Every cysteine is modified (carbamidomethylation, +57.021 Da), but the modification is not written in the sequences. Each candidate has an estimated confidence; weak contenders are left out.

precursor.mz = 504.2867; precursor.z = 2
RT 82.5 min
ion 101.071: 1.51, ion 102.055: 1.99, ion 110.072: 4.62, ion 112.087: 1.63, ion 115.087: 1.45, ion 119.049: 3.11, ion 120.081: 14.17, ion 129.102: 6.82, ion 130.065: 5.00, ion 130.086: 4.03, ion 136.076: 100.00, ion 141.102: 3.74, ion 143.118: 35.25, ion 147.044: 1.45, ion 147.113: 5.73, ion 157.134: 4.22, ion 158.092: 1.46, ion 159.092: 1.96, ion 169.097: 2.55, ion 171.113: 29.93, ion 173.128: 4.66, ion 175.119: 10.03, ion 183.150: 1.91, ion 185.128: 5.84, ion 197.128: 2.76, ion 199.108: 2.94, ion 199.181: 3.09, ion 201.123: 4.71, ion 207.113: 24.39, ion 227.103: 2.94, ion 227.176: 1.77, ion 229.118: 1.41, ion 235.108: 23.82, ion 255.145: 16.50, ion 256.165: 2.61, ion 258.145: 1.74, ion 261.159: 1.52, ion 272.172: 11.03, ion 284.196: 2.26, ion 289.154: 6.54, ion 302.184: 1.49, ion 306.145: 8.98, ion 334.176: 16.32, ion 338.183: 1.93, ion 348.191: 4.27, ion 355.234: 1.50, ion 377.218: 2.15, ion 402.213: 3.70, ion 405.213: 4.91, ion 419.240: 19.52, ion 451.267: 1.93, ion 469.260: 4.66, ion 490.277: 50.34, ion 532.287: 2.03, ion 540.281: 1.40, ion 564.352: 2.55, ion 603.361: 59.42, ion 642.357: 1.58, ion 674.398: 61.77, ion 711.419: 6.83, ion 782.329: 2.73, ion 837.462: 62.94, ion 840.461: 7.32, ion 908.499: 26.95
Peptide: VAYALAFPR (near certain)
Mods: none; Calculated monoisotopic mass: 1006.5600 Da; Bonds covered: 8 of 8; From protein: Nicotinate phosphoribosyltransferase (NAPRT, Q6XQN6); Taxon: Homo sapiens; Precursor neutral mass: 1006.559 Da; Residues whose order the peaks leave open: none
Assigned peaks: 112.087: Imm-R-NH3, 120.081: Imm-F, 136.076: Imm-Y, 143.118: a2, 157.134: internal AL-CO, 158.092: y1-NH3, 171.113: b2, 175.119: y1, 185.128: internal AL, 207.113: internal AY-CO, 235.108: internal AY, 255.145: y2-NH3, 256.165: internal ALA, 272.172: y2, 302.184: y5^2, 306.145: internal AYA, 334.176: b3, 348.191: internal YAL, 377.218: a4, 402.213: y3-NH3, 405.213: b4, 419.240: y3, 490.277: y4, 603.361: y5, 674.398: y6, 837.462: y7, 908.499: y8

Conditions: Source species: Homo sapiens. Recorded for this sample: material: saliva; clinical group: healthy; fraction: 7. Note that fragmentation was by HCD.